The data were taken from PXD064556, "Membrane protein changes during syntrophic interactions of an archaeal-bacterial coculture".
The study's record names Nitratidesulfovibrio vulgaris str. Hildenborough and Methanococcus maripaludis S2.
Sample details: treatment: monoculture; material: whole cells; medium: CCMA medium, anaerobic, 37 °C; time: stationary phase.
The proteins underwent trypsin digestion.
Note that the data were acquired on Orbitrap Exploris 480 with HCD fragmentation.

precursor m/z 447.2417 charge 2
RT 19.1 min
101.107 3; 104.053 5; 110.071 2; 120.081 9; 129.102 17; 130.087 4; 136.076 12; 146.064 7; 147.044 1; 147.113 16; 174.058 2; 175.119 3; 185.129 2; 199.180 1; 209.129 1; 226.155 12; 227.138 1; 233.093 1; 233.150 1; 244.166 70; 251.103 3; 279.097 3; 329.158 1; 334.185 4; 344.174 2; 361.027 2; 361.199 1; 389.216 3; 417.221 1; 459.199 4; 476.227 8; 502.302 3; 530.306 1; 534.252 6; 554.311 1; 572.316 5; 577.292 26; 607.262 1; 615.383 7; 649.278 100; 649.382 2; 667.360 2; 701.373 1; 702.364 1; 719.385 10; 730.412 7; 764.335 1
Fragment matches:
  129.10 y1-18
  147.11 y1
  136.08 imm Y
  730.41 y7
  615.38 y6
  130.09 y1-17
  389.22 y4
  251.10 a2
  502.30 y5
  279.10 b2
  101.11 imm K
Peptide candidates:
#1 YDLINGAK (confidence 0.90)
Molecular formula: C40H64N10O13; Calculated monoisotopic mass: 892.4654 Da; Error: +3.8 ppm; Share of listed intensity explained: 21%; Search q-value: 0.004; Precursor neutral mass: 892.469 Da; Termini: one end was not made by the enzyme; Residues whose order the peaks leave open: N5-A7